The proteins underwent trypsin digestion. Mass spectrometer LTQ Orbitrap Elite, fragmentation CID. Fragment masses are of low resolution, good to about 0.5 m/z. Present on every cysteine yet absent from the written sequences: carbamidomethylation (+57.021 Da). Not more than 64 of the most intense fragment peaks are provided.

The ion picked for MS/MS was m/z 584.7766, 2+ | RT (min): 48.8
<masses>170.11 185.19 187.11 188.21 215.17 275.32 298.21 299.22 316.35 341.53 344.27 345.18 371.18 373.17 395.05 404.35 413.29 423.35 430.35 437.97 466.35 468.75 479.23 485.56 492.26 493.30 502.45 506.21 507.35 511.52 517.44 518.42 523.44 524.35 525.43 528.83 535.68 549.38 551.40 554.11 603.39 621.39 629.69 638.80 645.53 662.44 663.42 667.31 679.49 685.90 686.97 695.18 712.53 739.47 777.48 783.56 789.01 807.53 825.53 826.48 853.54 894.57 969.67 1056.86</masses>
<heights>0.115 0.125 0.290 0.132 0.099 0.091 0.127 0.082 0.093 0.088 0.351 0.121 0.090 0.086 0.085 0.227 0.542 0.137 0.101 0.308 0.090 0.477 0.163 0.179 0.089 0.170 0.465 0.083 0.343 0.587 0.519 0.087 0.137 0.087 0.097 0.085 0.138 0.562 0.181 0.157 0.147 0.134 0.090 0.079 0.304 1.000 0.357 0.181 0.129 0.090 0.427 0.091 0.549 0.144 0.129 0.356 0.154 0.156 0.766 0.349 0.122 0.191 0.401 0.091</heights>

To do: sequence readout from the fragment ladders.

The neutral mass of the precursor (m/z 584.7766, 2+) is 1167.539 Da.

The y-ion series, read from the C-terminus, with a start of 19.018 (water plus a proton):
y2 275.32: +256.30 = tentatively K/Q + K/Q
y4 502.45: +227.13 = a mass that would fit A + R, or K/Q + V, or L/I + N
y5 662.44: +159.99 = C(+57.02)
y6 825.53: +163.09 = Y
Gap between the last y ion and the whole peptide (MH+): 343.02 = a gap, left open

b ladder, starting at 1.007 for a proton, read from the N-terminus:
b 215.17: +214.16 = a mass that would fit D + V, or L/I + T
b 344.27: +129.10 = E
b 507.35: +163.08 = Y
b 667.31: +159.96 = C(+57.02)
b 894.57: +227.26 = a mass that would fit A + R, or K/Q + V, or L/I + N
Subtract the last b ion from the whole peptide (MH+, less water): 255.97 = tentatively K/Q + K/Q

Combined: {214.16}EYC{227.26}{256.30}. These steps give only the mass of each gap.

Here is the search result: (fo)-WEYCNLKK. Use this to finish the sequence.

The gap of 214.16 is (fo)-W, calculated 214.074.
The gap of 227.26 is NL, calculated 227.127.
The gap of 256.30 is KK, calculated 256.190.
Calculated mass 1167.538 Da; observed 1167.539 Da.

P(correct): 85%
Interpreted peaks: 275.32: y2, 502.45: y4, 662.44: y5, 825.53: y6, 413.29: y6^2, 215.17: b1, 344.27: b2, 507.35: b3, 667.31: b4, 894.57: b6, 187.11: a1, 479.23: a3, 663.42: y5 13C, 826.48: y6 13C